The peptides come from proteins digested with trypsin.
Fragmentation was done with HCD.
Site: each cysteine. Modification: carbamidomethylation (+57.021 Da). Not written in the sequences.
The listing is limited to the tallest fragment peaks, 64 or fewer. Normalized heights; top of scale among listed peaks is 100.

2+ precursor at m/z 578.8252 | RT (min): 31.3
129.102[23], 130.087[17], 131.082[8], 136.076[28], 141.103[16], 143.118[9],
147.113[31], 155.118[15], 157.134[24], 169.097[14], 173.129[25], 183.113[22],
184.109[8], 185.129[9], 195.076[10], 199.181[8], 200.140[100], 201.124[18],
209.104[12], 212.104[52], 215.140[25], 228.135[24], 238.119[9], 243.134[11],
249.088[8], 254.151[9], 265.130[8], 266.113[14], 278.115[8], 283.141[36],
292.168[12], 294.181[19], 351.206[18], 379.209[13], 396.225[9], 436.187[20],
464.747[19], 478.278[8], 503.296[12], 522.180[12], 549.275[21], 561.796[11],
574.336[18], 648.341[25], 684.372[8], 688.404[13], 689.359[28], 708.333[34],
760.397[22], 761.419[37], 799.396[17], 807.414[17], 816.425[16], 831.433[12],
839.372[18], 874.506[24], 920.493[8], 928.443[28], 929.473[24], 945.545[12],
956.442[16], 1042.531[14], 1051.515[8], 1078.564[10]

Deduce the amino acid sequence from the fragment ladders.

Taking the precursor at m/z 578.8252 with its charge of 2+, we get a neutral mass of 1155.636 Da.

From the C-terminus, the y series, with water plus one proton (19.018) as its origin:
y1 147.113: +128.095 = K
y3 436.187: +289.074 = possibly C(+57.02) + E
y4 549.275: +113.088 = L/I
y5 648.341: +99.066 = V
y6 761.419: +113.078 = L/I
y7 874.506: +113.087 = L/I
y8 945.545: +71.039 = A
Spacing between the final y ion and MH+: 211.10 = possibly N + P

Reading the b ions from the N-terminus, with a proton (1.007) as the start:
b2 212.104: +211.097 = possibly N + P
b3 283.141: +71.037 = A
b4 396.225: +113.084 = L/I

So far the sequence reads {211.097}ALLVL{289.074}K, with masses in place of the unread parts. Leu and Ile weigh the same, so both are written L.

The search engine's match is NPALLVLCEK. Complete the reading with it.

The gap of 211.097 is NP, calculated 211.096.
The gap of 289.074 is C[+57.0215]E, calculated 289.073.
Total: 1155.632 Da calculated, 1155.636 Da from the precursor.

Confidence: very high
Ions assigned:
212.104,b2
761.419,y6
283.141,b3
147.113,y1
648.341,y5
874.506,y7
129.102,y1-H2O
549.275,y4
436.187,y3
130.087,y1-NH3
266.113,b3-NH3
945.545,y8
195.076,b2-NH3
396.225,b4
184.109,a2
265.130,b3-H2O